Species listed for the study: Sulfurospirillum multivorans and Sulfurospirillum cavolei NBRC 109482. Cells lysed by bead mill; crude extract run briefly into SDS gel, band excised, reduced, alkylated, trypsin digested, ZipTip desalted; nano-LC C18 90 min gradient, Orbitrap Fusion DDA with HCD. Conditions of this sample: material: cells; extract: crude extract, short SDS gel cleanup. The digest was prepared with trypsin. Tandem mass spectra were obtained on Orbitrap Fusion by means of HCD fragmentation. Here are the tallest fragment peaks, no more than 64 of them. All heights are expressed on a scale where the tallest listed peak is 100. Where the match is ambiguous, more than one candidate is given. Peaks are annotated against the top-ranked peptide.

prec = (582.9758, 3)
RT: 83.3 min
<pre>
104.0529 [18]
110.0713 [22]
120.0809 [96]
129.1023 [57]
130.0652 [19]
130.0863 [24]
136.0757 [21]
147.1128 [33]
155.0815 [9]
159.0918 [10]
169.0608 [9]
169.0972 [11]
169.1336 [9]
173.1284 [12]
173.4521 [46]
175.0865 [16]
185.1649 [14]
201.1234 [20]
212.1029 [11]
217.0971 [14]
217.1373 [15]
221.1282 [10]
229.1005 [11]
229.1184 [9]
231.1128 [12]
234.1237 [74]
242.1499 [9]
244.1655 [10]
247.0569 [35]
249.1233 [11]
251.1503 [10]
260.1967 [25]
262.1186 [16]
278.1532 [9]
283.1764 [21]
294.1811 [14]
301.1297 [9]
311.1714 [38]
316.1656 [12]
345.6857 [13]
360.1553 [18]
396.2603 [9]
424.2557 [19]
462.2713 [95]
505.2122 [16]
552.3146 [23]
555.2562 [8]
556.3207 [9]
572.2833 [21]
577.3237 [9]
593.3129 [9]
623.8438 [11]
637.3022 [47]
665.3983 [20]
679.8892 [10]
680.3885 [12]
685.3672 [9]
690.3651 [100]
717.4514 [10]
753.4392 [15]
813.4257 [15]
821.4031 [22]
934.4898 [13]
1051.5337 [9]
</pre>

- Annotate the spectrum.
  {"147.1128": "y1 +K", "294.1811": "y2 +F", "462.2713": "y4 +PA", "593.3129": "y5 +M", "690.3651": "y6 +P", "345.6857": "y6++", "821.4031": "y7 +M", "934.4898": "y8 +L", "262.1186": "b2 +NF", "572.2833": "b6", "685.3672": "b7 +I", "813.4257": "b8 +Q", "129.1023": "y1-H2O", "130.0863": "y1-NH3", "555.2562": "b6-NH3", "234.1237": "a2", "155.0815": "int. PG", "169.0972": "int. PA", "212.1029": "int. PGG", "229.1005": "int. MP", "242.1499": "int. IQ", "311.1714": "int. PGGV", "316.1656": "int. PAF", "424.2557": "int. PGGVI", "552.3146": "int. PGGVIQ", "104.0529": "immonium M", "120.0809": "immonium F"}

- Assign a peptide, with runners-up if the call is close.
  NFPGGVIQLMPMPAFK
Estimated confidence: 99%

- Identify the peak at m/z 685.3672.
  The peak at m/z 685.3672 comes from b7, that is, the first 7 residues (NFPGGVI), charge 1+.

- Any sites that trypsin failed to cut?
  Missed sites: 0.

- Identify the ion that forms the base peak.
  m/z 690.3651 corresponds to y6, i.e. the last 6 residues (PMPAFK), charge 1+.